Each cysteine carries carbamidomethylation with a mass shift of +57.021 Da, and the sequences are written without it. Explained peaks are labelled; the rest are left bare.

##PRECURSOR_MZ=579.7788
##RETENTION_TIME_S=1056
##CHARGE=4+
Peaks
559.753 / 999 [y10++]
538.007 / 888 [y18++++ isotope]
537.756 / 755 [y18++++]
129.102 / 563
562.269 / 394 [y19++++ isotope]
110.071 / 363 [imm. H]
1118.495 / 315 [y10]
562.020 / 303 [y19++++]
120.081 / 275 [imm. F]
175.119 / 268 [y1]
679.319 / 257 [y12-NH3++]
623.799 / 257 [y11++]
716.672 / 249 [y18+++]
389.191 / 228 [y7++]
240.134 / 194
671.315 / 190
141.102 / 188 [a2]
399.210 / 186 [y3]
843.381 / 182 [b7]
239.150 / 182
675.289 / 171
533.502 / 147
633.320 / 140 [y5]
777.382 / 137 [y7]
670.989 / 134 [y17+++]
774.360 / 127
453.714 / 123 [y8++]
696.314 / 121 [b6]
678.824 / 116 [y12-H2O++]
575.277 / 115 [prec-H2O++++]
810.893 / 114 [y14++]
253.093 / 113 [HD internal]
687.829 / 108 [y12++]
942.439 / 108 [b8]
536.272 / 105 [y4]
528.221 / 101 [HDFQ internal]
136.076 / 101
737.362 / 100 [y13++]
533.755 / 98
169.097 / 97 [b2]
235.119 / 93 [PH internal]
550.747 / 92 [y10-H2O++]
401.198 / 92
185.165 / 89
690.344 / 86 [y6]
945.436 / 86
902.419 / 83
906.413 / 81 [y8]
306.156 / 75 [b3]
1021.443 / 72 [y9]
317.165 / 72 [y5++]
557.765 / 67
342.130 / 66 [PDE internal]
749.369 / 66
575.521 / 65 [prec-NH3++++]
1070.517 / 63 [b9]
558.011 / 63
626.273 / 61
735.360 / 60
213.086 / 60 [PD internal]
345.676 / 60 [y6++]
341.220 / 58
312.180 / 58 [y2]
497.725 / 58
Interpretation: APHDFQFVQKPDESGPHSHR (confident, 99%)
Molecular formula: C102H146N32O31 | Calculated mass: 2315.0832 Da | Matched intensity: 77% | Bonds covered: 17 of 19 | Observed mass: 2315.086 Da

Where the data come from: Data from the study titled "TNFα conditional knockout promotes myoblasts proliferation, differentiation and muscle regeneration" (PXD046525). Sample origin: Mus musculus. Sample conditions: material: primary myoblasts; genotype: floxed control (Tnf flox); time: 2 days differentiation; extract: cytoplasmic protein fraction. The enzyme used for digestion was trypsin. Setup: Orbitrap Exploris 480, HCD.